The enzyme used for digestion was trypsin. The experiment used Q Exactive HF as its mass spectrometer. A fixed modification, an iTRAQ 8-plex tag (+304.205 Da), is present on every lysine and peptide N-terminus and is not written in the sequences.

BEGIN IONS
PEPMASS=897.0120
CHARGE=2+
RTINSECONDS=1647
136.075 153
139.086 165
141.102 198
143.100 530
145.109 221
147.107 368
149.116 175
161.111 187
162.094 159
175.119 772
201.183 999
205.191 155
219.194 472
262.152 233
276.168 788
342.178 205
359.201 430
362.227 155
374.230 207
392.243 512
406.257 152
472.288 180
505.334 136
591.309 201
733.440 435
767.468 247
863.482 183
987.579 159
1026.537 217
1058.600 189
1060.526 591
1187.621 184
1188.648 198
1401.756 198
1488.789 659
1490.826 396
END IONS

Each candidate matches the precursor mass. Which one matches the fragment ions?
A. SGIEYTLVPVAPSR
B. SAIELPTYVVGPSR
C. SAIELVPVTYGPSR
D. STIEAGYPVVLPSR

D
b and y ions with a match: 5 for A, 5 for B, 5 for C and 12 for D.

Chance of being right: 0.98
Ions assigned: immonium Y (136.075) | y1 (175.119) | y2 (262.152) | y3-NH3 (342.178) | y3 (359.201) | b1 (392.243) | y4 (472.288) | y7 (767.468) | b6 (863.482) | y9 (987.579) | b7 (1026.537) | y10 (1058.600) | y11 (1187.621) | y13 (1401.756)